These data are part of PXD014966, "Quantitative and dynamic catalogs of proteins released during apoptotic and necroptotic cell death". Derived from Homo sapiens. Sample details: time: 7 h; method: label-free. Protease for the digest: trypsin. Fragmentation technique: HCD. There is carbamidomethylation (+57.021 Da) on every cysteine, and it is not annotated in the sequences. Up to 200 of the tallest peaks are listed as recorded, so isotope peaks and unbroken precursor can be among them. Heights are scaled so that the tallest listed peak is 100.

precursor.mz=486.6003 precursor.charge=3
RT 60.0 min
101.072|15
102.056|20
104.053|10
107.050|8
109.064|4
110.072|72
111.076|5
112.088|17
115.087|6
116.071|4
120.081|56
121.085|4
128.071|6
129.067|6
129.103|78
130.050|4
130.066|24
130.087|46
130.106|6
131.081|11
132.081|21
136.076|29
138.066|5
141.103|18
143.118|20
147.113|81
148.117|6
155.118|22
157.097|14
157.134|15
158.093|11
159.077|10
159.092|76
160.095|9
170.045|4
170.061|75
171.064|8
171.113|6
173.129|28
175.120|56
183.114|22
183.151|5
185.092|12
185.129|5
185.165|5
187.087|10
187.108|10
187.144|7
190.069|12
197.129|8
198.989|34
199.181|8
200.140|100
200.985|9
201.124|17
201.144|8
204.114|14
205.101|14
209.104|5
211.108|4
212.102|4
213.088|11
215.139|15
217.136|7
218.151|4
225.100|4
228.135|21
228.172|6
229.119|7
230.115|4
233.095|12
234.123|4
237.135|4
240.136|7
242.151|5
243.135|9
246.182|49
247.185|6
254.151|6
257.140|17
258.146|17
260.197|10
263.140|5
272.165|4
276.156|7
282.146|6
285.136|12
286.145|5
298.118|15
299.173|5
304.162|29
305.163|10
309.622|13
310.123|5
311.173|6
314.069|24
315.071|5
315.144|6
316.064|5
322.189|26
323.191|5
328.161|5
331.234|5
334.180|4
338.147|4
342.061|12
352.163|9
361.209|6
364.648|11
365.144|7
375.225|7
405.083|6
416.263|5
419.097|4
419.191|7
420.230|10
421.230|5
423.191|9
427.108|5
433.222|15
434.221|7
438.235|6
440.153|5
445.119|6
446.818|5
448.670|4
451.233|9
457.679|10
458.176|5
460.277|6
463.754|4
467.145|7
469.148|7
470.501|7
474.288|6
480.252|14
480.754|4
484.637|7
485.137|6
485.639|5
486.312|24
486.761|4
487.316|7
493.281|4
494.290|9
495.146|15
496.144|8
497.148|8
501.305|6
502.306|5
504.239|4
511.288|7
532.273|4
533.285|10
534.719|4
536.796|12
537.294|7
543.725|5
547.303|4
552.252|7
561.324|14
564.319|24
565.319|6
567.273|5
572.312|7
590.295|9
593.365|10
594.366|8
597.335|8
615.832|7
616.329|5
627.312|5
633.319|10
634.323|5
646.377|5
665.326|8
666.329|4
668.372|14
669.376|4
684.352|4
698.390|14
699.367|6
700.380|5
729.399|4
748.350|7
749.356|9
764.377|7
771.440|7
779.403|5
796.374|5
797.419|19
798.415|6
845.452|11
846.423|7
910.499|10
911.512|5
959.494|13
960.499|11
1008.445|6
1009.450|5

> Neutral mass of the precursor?
It is 1456.779 Da, since (m/z − 1.00728) × 3 gives that value.

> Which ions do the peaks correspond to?
mz,ion
147.11,y1+ +K
276.16,y2+ +E
375.23,y3+ +V
474.29,y4+ +V
561.32,y5+ +S
698.39,y6+ +H
845.45,y7+ +F
959.49,y8+ +N
480.25,y8++
536.80,y9++ +I
572.31,y10++ +A
615.83,y11++ +S
228.14,b2+ +NI
129.10,y1-H2O+
130.09,y1-NH3+
258.15,y2-H2O+
130.07,y2-NH3++
272.17,y5-H2O++
211.11,b2-NH3+
533.29,b10-H2O++
200.14,a2+
299.17,AIN internal
102.06,imm. E
110.07,imm. H
120.08,imm. F
111.08,imm. H iso1
121.09,imm. F iso1
148.12,y1+ iso1
201.14,a2+ iso1
480.75,y8++ iso1
537.29,y9++ iso1
616.33,y11++ iso1
960.50,y8+ iso1

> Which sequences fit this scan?
NISAINFHSVVEK (90%)
Probable second peptide in the scan: WQTMIEAHVDVK [z=3] - y2+ 246.18, b2+ 315.14, y3+ 361.21, y4+ 460.28, y5+ 597.34, y6+ 668.37, y7+ 797.42, y8+ 910.50